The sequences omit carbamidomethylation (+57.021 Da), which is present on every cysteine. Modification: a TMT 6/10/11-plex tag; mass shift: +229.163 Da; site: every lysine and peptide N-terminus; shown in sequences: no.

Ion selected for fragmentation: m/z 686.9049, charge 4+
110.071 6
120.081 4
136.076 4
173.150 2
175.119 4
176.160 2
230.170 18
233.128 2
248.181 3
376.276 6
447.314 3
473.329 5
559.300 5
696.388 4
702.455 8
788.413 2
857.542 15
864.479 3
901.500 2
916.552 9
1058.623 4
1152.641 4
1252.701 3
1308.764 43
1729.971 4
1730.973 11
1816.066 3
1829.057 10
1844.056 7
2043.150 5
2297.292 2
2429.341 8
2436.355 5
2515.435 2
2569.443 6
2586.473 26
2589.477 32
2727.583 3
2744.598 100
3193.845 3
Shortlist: {"KDVDAAYLNKVELEAK, carrying a sodium ion in place of a proton (+21.982 Da) at an undetermined site": "uncertain"}
Peak identities:
110.071 6 unknown
120.081 4 unknown
136.076 4 immonium Y
173.150 2 unknown
175.119 4 unknown
176.160 2 unknown
230.170 18 cleaved tag
233.128 2 unknown
248.181 3 unknown
376.276 6 y1
447.314 3 y2
473.329 5 unknown
559.300 5 unknown
696.388 4 unknown
702.455 8 b2
788.413 2 unknown
857.542 15 unknown
864.479 3 unknown
901.500 2 unknown
916.552 9 b4
1058.623 4 b6
1152.641 4 unknown
1252.701 3 unknown
1308.764 43 unknown
1729.971 4 unknown
1730.973 11 unknown
1816.066 3 unknown
1829.057 10 y12
1844.056 7 unknown
2043.150 5 y14
2297.292 2 unknown
2429.341 8 unknown
2436.355 5 unknown
2515.435 2 unknown
2569.443 6 unknown
2586.473 26 unknown
2589.477 32 unknown
2727.583 3 unknown
2744.598 100 precursor
3193.845 3 unknown

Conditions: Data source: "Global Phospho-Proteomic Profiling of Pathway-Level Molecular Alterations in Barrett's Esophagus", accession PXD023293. The biological source of the sample is Homo sapiens. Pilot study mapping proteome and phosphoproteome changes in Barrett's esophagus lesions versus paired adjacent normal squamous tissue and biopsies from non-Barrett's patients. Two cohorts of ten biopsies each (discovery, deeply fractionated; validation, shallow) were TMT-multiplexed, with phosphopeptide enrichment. Sample details: material: esophageal biopsy; multiplexed: Barrett's esophagus, paired adjacent normal and non-Barrett's control biopsies. The protein sample was treated with trypsin for digestion. Instrument of acquisition: Q Exactive HF-X. Fragments with a clear isotope pattern were recalculated as singly charged ions.